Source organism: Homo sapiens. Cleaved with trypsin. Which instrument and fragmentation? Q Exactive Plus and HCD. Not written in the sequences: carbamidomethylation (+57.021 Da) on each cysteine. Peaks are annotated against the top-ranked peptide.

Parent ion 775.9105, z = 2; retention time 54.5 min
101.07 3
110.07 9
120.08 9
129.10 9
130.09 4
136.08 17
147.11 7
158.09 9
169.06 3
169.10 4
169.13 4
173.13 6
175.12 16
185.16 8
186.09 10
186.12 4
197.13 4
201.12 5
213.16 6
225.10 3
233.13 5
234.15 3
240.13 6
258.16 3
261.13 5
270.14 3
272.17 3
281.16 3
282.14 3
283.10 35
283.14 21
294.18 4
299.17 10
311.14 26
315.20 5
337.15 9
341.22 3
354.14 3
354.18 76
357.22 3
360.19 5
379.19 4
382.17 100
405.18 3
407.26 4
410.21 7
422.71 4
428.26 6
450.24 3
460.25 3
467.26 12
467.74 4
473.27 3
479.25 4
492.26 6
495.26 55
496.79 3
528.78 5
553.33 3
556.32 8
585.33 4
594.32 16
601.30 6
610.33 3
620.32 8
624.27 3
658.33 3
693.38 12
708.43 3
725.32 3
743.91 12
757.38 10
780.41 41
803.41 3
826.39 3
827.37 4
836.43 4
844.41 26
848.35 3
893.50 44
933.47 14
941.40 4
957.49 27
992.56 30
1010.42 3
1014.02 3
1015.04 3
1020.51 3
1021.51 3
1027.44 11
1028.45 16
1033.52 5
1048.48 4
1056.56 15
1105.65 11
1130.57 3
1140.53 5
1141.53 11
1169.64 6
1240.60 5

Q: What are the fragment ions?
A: 101.07 [imm(Q)], 110.07 [imm(H)], 158.09 [y(1)-NH3], 169.06 [b(2)], 175.12 [y(1)], 258.16 [y(2)-CH4SO], 283.10 [b(3)], 354.18 [a(4)], 357.22 [y(3)-CH4SO], 382.17 [b(4)], 422.71 [y(7)²⁺], 428.26 [y(4)-CH4SO], 467.26 [a(5)], 479.25 [y(8)²⁺], 492.26 [y(4)], 495.26 [b(5)], 496.79 [y(9)-CH4SO²⁺], 528.78 [y(9)²⁺], 553.33 [y(10)-CH4SO²⁺], 556.32 [y(5)-CH4SO], 585.33 [y(10)²⁺], 594.32 [b(6)], 620.32 [y(5)], 693.38 [y(6)-CH4SO], 743.91 [p-CH4SO²⁺], 757.38 [y(6)], 780.41 [y(7)-CH4SO], 844.41 [y(7)], 893.50 [y(8)-CH4SO], 957.49 [y(8)], 992.56 [y(9)-CH4SO], 1056.56 [y(9)], 1105.65 [y(10)-CH4SO], 1169.64 [y(10)]

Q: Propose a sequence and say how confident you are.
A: (-17.03)-QGNVLVISHQAVM(+15.99)R, probability 99%
Likely also present: NALPPVLTTVNGQSPPEHSAPAK (3+), giving 147.11 [y(1)], 186.09 [b(2)], 299.17 [b(3)], 315.20 [y(3)], 473.27 [y(5)], 610.33 [y(6)], 1020.51 [y(10)]